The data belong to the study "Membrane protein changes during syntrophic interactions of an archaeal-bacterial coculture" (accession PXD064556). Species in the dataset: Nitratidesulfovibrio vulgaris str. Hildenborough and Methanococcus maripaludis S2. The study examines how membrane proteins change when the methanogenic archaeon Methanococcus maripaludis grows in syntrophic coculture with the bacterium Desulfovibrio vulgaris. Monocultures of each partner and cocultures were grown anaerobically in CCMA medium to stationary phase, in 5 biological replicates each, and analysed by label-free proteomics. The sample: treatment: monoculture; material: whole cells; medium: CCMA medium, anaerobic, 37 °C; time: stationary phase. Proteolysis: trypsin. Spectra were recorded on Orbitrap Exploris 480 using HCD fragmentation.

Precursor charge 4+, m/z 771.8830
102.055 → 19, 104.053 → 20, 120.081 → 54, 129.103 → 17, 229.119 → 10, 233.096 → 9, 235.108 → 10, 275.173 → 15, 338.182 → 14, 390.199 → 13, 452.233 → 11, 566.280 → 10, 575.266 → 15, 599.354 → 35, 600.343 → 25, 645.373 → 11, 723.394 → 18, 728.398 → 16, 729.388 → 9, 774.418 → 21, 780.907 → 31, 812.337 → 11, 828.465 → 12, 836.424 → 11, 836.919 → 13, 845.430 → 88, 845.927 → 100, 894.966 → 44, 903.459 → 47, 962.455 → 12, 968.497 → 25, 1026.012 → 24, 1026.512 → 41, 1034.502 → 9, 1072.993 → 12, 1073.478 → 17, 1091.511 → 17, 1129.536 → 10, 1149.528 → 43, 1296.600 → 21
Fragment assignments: 102.055 is E immonium, 104.053 is M immonium, 120.081 is F immonium, 129.103 is y_1-18, 229.119 is internal-VE, 235.108 is internal-YA, 275.173 is y_3, 338.182 is b_3, 452.233 is b_8^2, 575.266 is b_10^2, 599.354 is y_6, 645.373 is b_6, 723.394 is y_13^2, 728.398 is y_7, 774.418 is b_7, 780.907 is y_14^2, 836.424 is y_15-18^2, 836.919 is y_15-17^2, 845.430 is y_15^2, 845.927 is y_15^2 iso1, 894.966 is y_16^2, 903.459 is b_8, 968.497 is y_17^2, 1026.012 is y_18^2, 1026.512 is y_18^2 iso1, 1034.502 is b_9, 1072.993 is b_18^2, 1129.536 is b_19^2, 1149.528 is b_10, 1296.600 is b_11
Leading candidate: TVHPPLEEMDFVEDYARDLVEPLNGAK
Conf.: almost certain
Alternatives: none close
PTMs: none
Chemical formula: C137H210N34O45S
Precursor mass error: +3.9 ppm
Share of listed intensity explained: 86%
Bonds covered: 15 of 26
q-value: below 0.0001